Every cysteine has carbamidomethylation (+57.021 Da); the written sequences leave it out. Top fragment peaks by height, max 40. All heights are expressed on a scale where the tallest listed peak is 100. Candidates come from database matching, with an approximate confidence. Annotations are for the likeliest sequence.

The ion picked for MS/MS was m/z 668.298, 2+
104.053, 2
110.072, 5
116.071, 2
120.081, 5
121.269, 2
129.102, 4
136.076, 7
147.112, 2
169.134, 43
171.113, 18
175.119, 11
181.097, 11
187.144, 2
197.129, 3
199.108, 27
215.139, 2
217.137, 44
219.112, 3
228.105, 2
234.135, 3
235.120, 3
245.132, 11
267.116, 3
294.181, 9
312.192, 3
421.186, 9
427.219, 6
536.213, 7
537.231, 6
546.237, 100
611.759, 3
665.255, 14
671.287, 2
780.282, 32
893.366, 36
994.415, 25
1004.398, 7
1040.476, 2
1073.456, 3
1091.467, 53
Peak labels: {"175.119": "y1", "421.186": "y3", "536.213": "y4", "665.255": "y5", "780.282": "y6", "893.366": "y7", "994.415": "y8", "1091.467": "y9", "546.237": "y9++", "611.759": "y10++", "245.132": "b2", "1073.456": "y9-H2O", "537.231": "y9-H2O++", "217.137": "a2", "171.113": "internal PT-CO", "181.097": "internal PT-H2O", "187.144": "internal TI-CO", "197.129": "internal TI-H2O", "199.108": "internal PT", "215.139": "internal TI", "294.181": "internal PTI-H2O", "312.192": "internal PTI", "427.219": "internal PTID", "671.287": "internal PTIDED", "104.053": "imm(M)"}
Top hit: LMPTIDEDMDR
How sure: secure, 99%
PTMs: none
Formula: C54H90N14O21S2
Calculated mass: 1334.5846 Da
Residues the ladder does not order: M9-D10

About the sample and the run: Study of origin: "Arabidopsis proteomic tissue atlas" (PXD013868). The sample under study is from Arabidopsis thaliana. Sample details: strain: Columbia-0; genotype: wild type. Proteolysis was carried out with trypsin. MS2 spectra: HCD, acquired on Q Exactive HF.